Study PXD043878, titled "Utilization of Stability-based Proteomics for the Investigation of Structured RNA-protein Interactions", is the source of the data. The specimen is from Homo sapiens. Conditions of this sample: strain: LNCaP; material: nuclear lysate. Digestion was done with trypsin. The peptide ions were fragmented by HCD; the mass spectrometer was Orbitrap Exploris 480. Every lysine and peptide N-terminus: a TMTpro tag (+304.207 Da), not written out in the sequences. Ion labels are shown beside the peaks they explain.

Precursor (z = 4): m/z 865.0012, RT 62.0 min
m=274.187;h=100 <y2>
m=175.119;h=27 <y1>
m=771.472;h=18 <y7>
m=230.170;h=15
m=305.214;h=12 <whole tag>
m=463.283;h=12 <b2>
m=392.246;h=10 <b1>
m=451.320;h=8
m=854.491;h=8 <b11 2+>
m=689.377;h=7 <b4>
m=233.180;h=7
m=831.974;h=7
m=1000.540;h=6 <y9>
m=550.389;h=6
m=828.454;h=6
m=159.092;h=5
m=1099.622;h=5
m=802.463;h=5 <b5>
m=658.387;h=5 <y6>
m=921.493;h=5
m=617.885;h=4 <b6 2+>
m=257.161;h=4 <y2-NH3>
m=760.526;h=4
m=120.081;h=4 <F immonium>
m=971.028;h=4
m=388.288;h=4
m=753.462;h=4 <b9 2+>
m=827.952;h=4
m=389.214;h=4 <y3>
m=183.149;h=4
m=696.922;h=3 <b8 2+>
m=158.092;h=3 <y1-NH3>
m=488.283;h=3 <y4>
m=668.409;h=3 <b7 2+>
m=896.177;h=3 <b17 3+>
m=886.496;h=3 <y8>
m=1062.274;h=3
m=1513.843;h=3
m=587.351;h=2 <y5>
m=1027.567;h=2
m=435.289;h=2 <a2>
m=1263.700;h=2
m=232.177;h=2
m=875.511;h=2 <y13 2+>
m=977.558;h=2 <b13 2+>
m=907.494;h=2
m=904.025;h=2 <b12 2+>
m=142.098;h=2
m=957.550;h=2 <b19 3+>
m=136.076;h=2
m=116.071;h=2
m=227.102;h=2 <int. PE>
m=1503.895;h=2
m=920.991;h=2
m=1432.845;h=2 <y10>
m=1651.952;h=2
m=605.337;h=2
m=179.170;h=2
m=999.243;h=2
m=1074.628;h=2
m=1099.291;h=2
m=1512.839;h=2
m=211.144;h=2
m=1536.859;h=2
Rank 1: SAPELKTGISDVFAKNDLAVVDVR
Conf.: almost certain, 99%
Modifications: only the fixed ones; Elemental formula: C136[13C]21H261N33[15N]6O46; Mass error: -1.5 ppm; Bonds covered: 21 of 23; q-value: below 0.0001; Protein: Nucleolin (NCL, P19338); Position in protein: 319-342; Order not fixed by the main ion series: P3-E4, S10-D11